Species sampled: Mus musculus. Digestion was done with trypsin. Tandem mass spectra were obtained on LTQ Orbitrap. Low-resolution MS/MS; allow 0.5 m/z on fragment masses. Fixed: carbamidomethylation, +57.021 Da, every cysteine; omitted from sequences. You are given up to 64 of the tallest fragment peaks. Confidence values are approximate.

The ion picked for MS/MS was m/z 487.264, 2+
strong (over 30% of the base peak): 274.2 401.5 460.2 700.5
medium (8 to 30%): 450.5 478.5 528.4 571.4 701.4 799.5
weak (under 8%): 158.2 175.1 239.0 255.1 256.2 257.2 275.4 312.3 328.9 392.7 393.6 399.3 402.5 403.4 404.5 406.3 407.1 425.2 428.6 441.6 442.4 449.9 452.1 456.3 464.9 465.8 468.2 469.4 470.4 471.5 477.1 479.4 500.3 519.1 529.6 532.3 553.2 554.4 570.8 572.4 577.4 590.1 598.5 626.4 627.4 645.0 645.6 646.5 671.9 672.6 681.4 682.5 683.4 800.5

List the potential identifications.
RDVAEEVR (prob. 0.95)

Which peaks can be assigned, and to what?
257.2,y2-NH3
274.2,y2
403.4,y3
404.5,y3 M+1
478.5,precursor-H2O(2+)
571.4,b5
572.4,b5 M+1
682.5,b6-H2O
700.5,b6
701.4,b6 M+1
799.5,b7

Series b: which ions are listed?
b5, b6 and b7.